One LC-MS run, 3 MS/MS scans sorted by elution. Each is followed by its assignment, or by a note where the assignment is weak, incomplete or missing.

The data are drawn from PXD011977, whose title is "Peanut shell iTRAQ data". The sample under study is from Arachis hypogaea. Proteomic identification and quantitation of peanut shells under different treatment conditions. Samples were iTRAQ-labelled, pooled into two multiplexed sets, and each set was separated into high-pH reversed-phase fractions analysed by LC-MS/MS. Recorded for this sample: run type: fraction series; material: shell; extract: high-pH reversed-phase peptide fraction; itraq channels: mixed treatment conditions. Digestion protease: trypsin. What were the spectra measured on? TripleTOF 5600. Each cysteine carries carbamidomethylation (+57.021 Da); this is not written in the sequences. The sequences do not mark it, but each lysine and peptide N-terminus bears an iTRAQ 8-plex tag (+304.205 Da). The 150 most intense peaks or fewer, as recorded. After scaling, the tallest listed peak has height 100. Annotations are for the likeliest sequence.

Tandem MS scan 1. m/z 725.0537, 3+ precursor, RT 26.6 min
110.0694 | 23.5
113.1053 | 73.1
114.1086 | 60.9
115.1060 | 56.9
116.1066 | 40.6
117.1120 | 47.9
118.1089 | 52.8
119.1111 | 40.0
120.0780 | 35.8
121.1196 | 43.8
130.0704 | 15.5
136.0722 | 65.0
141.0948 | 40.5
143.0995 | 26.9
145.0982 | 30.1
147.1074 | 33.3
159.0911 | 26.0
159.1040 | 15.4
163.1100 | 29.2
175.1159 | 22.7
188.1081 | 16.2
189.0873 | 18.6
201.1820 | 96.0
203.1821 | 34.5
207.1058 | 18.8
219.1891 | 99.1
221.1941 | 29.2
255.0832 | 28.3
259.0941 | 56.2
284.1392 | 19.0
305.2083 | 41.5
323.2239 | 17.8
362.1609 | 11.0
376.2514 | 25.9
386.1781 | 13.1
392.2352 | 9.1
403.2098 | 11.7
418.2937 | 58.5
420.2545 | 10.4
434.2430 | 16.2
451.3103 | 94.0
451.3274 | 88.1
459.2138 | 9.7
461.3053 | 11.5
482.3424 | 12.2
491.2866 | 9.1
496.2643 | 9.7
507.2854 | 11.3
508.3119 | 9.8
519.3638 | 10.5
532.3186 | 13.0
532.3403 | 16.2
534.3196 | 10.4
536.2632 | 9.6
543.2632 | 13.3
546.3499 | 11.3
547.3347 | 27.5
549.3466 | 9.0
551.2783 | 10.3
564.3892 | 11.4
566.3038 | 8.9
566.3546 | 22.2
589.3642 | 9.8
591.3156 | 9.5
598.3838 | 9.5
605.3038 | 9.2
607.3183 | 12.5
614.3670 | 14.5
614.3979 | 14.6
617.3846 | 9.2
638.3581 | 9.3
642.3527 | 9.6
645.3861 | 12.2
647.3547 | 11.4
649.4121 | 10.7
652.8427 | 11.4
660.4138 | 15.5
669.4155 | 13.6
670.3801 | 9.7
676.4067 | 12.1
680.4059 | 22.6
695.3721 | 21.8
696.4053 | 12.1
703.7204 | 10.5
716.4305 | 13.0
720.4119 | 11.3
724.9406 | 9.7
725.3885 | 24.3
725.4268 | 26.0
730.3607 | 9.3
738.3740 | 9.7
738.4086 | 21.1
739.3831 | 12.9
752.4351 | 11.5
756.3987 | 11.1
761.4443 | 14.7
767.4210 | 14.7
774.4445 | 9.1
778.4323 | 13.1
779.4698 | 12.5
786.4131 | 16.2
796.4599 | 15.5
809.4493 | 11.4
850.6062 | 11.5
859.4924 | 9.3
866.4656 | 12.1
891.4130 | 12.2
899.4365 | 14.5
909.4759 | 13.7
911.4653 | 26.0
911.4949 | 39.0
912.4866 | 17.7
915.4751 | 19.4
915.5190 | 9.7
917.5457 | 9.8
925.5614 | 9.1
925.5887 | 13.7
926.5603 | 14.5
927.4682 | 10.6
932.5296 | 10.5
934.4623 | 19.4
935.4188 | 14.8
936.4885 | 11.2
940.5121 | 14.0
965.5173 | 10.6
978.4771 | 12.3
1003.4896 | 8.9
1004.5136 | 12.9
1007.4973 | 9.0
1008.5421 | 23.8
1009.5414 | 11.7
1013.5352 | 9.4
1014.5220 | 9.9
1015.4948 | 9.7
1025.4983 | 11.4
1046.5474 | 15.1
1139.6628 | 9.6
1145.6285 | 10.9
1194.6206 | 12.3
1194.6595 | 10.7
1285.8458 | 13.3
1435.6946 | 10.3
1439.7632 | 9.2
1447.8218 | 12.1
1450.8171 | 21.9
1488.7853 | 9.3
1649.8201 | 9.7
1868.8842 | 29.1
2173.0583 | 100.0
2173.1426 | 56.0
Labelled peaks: 113.1053 [tag reporter]; 114.1086 [tag reporter]; 115.1060 [tag reporter]; 116.1066 [tag reporter]; 117.1120 [tag reporter]; 118.1089 [tag reporter]; 119.1111 [tag reporter]; 121.1196 [tag reporter]; 159.0911 [imm W]; 418.2937 [b1]; 451.3103 [y1]; 532.3403 [b2]; 566.3546 [y2]; 738.4086 [y4]; 778.4323 [b4-H2O]; 796.4599 [b4]; 866.4656 [y5]; 911.4653 [b5]; 1008.5421 [b6]; 1009.5414 [b6 13C]; 1194.6206 [b7]
Peptide: INYTDPWIQGDDK
Posterior probability: 0.90

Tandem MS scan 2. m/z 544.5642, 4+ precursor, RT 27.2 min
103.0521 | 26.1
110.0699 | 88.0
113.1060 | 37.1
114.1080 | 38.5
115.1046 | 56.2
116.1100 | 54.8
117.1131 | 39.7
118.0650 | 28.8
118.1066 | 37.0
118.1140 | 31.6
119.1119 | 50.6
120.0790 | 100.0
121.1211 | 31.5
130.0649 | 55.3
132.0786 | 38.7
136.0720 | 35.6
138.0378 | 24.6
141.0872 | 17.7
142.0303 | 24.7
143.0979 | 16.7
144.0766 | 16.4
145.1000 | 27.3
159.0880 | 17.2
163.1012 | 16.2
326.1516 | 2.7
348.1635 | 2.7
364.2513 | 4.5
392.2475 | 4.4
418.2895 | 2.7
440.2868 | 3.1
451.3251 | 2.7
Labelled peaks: no ion series assigned
Peptide: unknown

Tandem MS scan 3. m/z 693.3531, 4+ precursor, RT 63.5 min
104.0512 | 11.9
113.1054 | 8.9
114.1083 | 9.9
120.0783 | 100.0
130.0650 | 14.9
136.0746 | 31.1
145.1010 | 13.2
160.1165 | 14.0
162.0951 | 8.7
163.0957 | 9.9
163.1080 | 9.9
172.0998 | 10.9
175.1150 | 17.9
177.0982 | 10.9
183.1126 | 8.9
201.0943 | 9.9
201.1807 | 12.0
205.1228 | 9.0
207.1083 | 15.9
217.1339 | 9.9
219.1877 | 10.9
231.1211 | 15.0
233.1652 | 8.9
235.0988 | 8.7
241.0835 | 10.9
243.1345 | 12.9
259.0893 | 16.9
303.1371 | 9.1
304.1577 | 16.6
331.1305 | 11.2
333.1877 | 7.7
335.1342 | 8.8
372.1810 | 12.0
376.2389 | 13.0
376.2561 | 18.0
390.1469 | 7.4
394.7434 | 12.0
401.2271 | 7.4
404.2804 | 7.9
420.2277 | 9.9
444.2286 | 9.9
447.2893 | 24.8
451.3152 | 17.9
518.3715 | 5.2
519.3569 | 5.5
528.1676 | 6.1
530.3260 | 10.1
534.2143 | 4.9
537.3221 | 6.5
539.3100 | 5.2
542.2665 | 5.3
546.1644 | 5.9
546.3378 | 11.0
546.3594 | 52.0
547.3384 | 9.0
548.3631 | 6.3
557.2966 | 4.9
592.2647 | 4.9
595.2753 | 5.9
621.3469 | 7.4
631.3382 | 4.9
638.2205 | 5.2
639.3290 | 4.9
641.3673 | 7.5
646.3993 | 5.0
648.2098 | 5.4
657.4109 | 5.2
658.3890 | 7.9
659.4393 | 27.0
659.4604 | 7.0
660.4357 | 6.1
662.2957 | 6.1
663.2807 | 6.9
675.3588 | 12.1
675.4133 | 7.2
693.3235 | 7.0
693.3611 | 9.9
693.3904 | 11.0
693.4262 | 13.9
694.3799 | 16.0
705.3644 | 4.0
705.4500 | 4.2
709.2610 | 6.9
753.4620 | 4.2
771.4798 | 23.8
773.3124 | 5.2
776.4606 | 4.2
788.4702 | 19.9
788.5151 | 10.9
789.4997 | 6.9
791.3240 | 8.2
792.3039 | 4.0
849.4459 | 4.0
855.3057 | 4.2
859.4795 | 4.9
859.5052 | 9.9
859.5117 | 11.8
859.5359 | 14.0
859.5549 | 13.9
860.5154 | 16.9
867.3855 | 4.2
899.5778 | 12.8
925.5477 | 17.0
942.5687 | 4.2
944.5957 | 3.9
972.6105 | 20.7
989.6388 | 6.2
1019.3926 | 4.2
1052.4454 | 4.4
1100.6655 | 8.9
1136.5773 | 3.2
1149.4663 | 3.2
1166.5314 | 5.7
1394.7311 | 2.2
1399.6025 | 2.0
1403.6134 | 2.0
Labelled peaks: 113.1054 [tag reporter]; 114.1083 [tag reporter]; 376.2561 [b1]; 447.2893 [b2]; 518.3715 [a3]; 546.3594 [b3]; 659.4393 [b4]; 788.4702 [b5]; 859.5117 [b6]; 972.6105 [b7]; 1100.6655 [b8]
Peptide: AAVIEALQLFNGNEEQAAGFLFGG
Posterior probability: 0.90